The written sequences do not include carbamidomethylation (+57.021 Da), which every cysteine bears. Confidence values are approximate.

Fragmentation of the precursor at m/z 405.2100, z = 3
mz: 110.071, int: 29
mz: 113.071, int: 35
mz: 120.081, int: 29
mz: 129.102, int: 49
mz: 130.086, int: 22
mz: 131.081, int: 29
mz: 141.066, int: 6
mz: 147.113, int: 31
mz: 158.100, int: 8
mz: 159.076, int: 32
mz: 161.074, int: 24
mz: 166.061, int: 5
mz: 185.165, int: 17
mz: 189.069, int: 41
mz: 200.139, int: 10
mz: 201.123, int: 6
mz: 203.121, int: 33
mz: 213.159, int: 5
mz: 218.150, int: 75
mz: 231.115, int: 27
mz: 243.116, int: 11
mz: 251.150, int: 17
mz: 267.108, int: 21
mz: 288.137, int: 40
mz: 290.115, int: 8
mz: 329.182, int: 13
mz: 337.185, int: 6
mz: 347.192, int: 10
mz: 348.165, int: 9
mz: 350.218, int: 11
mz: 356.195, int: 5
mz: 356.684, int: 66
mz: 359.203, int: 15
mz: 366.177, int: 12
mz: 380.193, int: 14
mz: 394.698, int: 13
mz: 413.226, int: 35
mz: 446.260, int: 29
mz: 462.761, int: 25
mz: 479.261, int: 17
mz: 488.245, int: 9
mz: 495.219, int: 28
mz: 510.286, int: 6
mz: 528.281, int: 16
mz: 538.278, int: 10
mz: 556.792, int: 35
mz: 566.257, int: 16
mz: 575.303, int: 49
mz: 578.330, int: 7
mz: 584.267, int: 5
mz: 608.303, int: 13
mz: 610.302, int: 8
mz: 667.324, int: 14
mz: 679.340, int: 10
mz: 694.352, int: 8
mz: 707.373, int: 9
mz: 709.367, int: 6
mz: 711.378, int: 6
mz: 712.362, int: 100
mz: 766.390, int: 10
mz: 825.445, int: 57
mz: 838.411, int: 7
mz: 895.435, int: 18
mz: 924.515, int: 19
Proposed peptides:
#1 TGMVIHQ[Deamidated]VEAK (probable, 90%)
Elemental formula: C52H88N14O17S
Monoisotopic mass: 1212.6173 Da
Intensity explained: 79%
Observed mass: 1212.608 Da
Order not shown by the fragments: none
Annotated peaks: {"H immonium": 110.071, "y1-H2O": 129.102, "y1-NH3": 130.086, "a2": 131.081, "b2-H2O": 141.066, "y1": 147.113, "b2": 159.076, "int. GM-CO": 161.074, "int. VI-CO": 185.165, "int. GM": 189.069, "y2-H2O": 200.139, "y2-NH3": 201.123, "int. MV-CO": 203.121, "int. VI": 213.159, "y2": 218.150, "int. MV": 231.115, "int. IH": 251.150, "int. HQ[Deamidated]": 267.108, "int. GMV": 288.137, "b3": 290.115, "y3-H2O": 329.182, "y3": 347.192, "int. VIH": 350.218, "y6++": 356.684, "int. HQ[Deamidated]V": 366.177, "int. IHQ[Deamidated]": 380.193, "y7++": 413.226, "y4": 446.260, "y8++": 462.761, "int. VIHQ[Deamidated]": 479.261, "int. HQ[Deamidated]VE": 495.219, "y9++": 528.281, "y10++": 556.792, "y5": 575.303, "y6-H2O": 694.352, "y6": 712.362, "y7": 825.445, "y8": 924.515}

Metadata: Sample species: Homo sapiens. The sample was digested using trypsin. Precursor fragmentation: HCD.